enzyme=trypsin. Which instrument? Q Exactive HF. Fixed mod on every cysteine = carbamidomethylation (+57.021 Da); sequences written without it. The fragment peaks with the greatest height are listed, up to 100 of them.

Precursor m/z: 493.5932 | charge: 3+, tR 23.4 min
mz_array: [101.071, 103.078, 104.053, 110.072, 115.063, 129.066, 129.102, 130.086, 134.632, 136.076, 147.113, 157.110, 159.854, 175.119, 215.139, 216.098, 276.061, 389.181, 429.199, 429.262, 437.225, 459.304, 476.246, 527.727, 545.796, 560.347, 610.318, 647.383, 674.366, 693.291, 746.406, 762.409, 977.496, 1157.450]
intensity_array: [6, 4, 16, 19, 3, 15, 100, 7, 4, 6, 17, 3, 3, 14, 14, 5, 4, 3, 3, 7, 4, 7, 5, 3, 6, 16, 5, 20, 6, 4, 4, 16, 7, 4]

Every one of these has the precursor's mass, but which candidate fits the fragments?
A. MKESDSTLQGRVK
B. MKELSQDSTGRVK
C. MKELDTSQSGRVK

Candidate B, MKELSQDSTGRVK. Matched fragment ions of the b and y series: 6 for A, 10 for B and 7 for C.

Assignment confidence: 0.99
Annotated peaks: [(147.113, "y1+"), (459.304, "y4+"), (560.347, "y5+"), (647.383, "y6+"), (762.409, "y7+"), (977.496, "y9+"), (545.796, "y10++"), (610.318, "y11++"), (674.366, "y12++"), (389.181, "b3+"), (129.102, "y1-H2O+"), (130.086, "y1-NH3+"), (437.225, "y8-NH3++"), (101.071, "imm Q"), (104.053, "imm M")]